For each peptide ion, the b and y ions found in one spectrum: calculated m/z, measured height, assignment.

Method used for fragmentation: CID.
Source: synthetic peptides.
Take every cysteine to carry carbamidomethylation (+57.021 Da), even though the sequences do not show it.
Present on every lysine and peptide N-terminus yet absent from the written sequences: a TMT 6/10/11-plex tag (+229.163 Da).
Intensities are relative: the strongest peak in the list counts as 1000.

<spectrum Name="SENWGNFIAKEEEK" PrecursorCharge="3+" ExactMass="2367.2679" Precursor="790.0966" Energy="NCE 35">
<mz>317.202 376.276 446.245 505.318 560.288 596.353 634.361 652.895 726.429 746.367 763.404 783.451 803.389 811.961 867.964 905.001 917.431 932.486 962.022 997.007 1026.544 1064.500 1120.661 1177.584 1191.698 1248.621 1304.783</mz>
<rel_int>100 800 300 500 900 650 600 250 650 850 850 700 700 850 1000 550 300 850 700 750 500 350 200 300 250 100 100</rel_int>
<assignment>"b1" "y1" "b2" "y2" "b3" "y6++" "y3" "y7++" "y8++" "b4" "y4" "y9++" "b5" "y10++" "b11++" "y11++" "b6" "b12++" "y12++" "b13++" "y13++" "b7" "y5" "b8" "y6" "b9" "y7"</assignment>
</spectrum>

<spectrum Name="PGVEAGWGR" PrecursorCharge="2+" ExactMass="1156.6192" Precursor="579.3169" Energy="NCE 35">
<mz>175.119 232.140 384.244 418.220 475.241 483.313 546.278 612.355 675.321 683.393 740.414 774.389 831.411 926.493 983.515</mz>
<rel_int>60 20 190 40 110 310 1000 850 260 240 480 90 190 280 340</rel_int>
<assignment>"y1" "y2" "b2" "y3" "y4" "b3" "y5" "b4" "y6" "b5" "b6" "y7" "y8" "b7" "b8"</assignment>
</spectrum>

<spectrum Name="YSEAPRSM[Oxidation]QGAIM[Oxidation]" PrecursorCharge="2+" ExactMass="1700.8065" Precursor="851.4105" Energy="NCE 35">
<mz>609.308 680.345 712.346 769.322 1093.513</mz>
<rel_int>333 333 333 1000 167</rel_int>
<assignment>"b3" "b4" "b11++" "y7" "y10"</assignment>
</spectrum>

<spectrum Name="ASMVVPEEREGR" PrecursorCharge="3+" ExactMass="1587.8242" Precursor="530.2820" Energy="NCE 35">
<mz>175.119 232.140 259.146 301.207 323.667 361.183 388.239 436.715 486.249 517.284 519.280 535.783 601.303 614.831 618.348 644.819 646.327 679.353 707.864 717.417 775.369 814.469 872.422 943.512 1072.555</mz>
<rel_int>30 360 260 40 590 90 60 200 60 140 230 10 50 150 600 130 80 840 60 1000 10 20 150 200 40</rel_int>
<assignment>"y1" "y2" "y4++" "b1" "y5++" "y3" "b2" "y7++" "y8++" "y4" "b3" "y9++" "y10++" "b9++" "b4" "y11++" "y5" "b10++" "b11++" "b5" "y6" "b6" "y7" "b7" "b8"</assignment>
</spectrum>

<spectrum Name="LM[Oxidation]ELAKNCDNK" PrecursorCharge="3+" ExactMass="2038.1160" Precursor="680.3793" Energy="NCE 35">
<mz>490.319 654.361 710.903 775.410 848.942</mz>
<rel_int>800 600 200 1000 200</rel_int>
<assignment>"y2" "y7++" "y8++" "b9++" "y10++"</assignment>
</spectrum>

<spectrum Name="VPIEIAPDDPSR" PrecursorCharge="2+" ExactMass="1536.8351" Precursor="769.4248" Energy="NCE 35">
<mz>329.239 359.204 474.231 539.375 605.309 668.418 686.310 757.348 781.502 852.539 870.432 999.474 1064.619 1112.558 1179.646 1209.611</mz>
<rel_int>380 880 220 20 20 130 80 40 100 200 100 40 380 10 930 1000</rel_int>
<assignment>"b1" "y3" "y4" "b3" "y11++" "b4" "y6" "y7" "b5" "b6" "y8" "y9" "b8" "y10" "b9" "y11"</assignment>
</spectrum>

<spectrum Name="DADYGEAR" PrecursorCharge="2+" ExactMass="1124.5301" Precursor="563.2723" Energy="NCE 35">
<mz>175.119 246.156 345.197 416.234 432.220 531.261 595.283 694.325 710.310 751.346 781.348 880.389 951.426</mz>
<rel_int>50 230 130 30 20 1000 710 60 20 50 140 350 110</rel_int>
<assignment>"y1" "y2" "b1" "b2" "y4" "b3" "y5" "b4" "y6" "b5" "y7" "b6" "b7"</assignment>
</spectrum>

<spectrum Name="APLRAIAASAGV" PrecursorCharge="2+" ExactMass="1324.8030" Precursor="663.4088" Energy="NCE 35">
<mz>246.145 301.207 333.177 398.260 404.214 426.287 461.805 475.251 497.324 511.344 513.309 540.840 576.359 588.335 604.869 667.445 738.482 815.473 851.566 922.604 928.557 993.641 1025.610 1080.673 1151.710 1208.731</mz>
<rel_int>20 350 30 10 60 100 170 40 160 60 10 720 970 20 650 10 40 40 140 150 20 160 1000 100 90 30</rel_int>
<assignment>"y3" "b1" "y4" "b2" "y5" "b6++" "b7++" "y6" "b8++" "b3" "y11++" "b9++" "b10++" "y7" "b11++" "b4" "b5" "y9" "b6" "b7" "y10" "b8" "y11" "b9" "b10" "b11"</assignment>
</spectrum>

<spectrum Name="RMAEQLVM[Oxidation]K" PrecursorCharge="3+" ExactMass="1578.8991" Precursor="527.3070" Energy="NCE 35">
<mz>193.639 262.159 294.678 311.693 359.199 368.235 376.276 386.271 423.229 432.265 479.771 496.786 517.312 523.311 529.305 588.349 597.825 602.823 622.380 717.392 735.464 845.450 863.522 958.534 1057.603</mz>
<rel_int>20 30 20 80 560 40 420 60 410 40 1000 190 110 80 10 30 30 250 180 40 90 60 90 140 50</rel_int>
<assignment>"b1++" "y2++" "b3++" "y3++" "b4++" "y4++" "y1" "b1" "b5++" "y5++" "b6++" "y6++" "b2" "y2" "b7++" "b3" "y8++" "b8++" "y3" "b4" "y4" "b5" "y5" "b6" "b7"</assignment>
</spectrum>

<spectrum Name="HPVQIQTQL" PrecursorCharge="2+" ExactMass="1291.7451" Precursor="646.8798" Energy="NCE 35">
<mz>260.160 346.208 361.208 367.229 402.750 464.282 466.779 489.267 517.303 563.350 581.333 602.351 691.409 730.409 804.493 926.531 932.552 1033.599</mz>
<rel_int>80 190 200 350 140 10 730 160 500 490 1000 110 430 150 780 260 730 320</rel_int>
<assignment>"y2" "b4++" "y3" "b1" "b5++" "b2" "b6++" "y4" "b7++" "b3" "b8++" "y5" "b4" "y6" "b5" "y8" "b6" "b7"</assignment>
</spectrum>